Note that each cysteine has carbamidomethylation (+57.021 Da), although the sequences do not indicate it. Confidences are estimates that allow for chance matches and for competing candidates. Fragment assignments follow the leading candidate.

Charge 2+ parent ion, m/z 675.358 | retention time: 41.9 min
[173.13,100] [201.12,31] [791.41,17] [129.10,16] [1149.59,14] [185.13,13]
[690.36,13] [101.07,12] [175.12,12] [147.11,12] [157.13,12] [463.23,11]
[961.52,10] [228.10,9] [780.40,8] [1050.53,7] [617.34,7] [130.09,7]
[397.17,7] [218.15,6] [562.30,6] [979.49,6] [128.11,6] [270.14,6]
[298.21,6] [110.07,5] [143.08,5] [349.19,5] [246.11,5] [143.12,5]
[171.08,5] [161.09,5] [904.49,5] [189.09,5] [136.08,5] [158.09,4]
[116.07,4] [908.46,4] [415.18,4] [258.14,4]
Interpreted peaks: 147.11 -> y1 +K | 218.15 -> y2 +A | 349.19 -> y3 +M | 463.23 -> y4 +N | 562.30 -> y5 +V | 690.36 -> y7 +GA | 791.41 -> y8 +T | 904.49 -> y9 +L | 961.52 -> y10 +G | 1149.59 -> y12 +ST | 201.12 -> b2 +TV | 129.10 -> y1-H2O | 130.09 -> y1-NH3 | 270.14 -> b3-H2O | 173.13 -> a2 | 161.09 -> internal ST-CO | 171.08 -> internal ST-H2O | 189.09 -> internal ST | 228.10 -> internal STG-H2O | 246.11 -> internal STG
Peptide call: TVSTGLTGAVNMAK
Estimated probability: 99%
PTMs: none | Bond coverage: 10 of 13 | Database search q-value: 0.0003 | Protein's organism: Equus caballus | Precursor neutral mass: 1348.701 Da | Termini: one end was not made by the enzyme

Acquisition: Species: Equus caballus. Conditions of this sample: material: synovial fluid; extract: ProteoMiner depleted. Cleaved with trypsin. Instrument: Q Exactive.